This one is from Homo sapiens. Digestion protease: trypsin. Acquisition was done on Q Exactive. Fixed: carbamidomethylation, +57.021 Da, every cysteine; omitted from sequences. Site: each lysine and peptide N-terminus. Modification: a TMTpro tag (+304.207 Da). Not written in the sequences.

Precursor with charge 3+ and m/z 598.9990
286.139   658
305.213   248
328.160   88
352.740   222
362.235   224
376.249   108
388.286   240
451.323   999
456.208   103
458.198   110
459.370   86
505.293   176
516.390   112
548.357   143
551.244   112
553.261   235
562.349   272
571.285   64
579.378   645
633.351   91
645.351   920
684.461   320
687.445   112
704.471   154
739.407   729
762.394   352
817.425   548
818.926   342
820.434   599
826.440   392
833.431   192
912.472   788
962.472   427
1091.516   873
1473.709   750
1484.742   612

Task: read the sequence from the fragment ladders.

The precursor ion at m/z 598.9990 carries charge 3+, so its neutral mass is 1793.975 Da.

For the b series, read from the N-terminus and start from a proton (1.007):
b1 376.249: +375.242 = A with the terminal +304.21
b2 505.293: +129.044 = E
b3 633.351: +128.058 = Q
b4 762.394: +129.043 = E
b5 833.431: +71.037 = A
b6 962.472: +129.041 = E
b7 1091.516: +129.044 = E
Beyond the last b ion, up to the whole peptide (MH+, less water): 685.46 = residues not identified by this step

Combined: AEQEAEE<685.46>. These steps give only the mass of each gap.

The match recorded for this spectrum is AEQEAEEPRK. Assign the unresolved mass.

685.46 = PRK[TMTpro] (calculated 685.456)
Its calculated mass is 1793.977 Da, and the precursor gives 1793.975.

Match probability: 99%
Labelled peaks:
whole tag: 305.213
y(3)²⁺: 352.740
b(1): 376.249
y(1): 451.323
b(2): 505.293
b(3): 633.351
y(3)-NH3: 687.445
y(3): 704.471
b(4): 762.394
b(5): 833.431
b(6): 962.472
b(7): 1091.516